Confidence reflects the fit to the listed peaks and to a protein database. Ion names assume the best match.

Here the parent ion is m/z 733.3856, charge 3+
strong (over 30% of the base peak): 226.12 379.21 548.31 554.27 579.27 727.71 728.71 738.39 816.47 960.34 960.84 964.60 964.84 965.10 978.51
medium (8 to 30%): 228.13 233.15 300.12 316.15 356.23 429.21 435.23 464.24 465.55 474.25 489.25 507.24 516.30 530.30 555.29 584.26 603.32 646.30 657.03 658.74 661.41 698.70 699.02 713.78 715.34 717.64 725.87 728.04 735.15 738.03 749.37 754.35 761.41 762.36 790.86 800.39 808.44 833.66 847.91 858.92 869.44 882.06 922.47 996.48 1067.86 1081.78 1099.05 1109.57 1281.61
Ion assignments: none
Putative peptide: unknown

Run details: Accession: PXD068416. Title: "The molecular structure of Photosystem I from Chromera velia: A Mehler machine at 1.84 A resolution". Sample: Chromera velia. Cryo-EM structural study of Photosystem I from the alga Chromera velia, which binds superoxide dismutases as subunits. Mass spectrometry of excised gel spots was used to identify proteins and examine N-glycosylation, including PNGase F deglycosylation of PsaS1. The sample: extract: in-gel tryptic digest. Protein digestion was performed with trypsin. MS used: timsTOF SCP.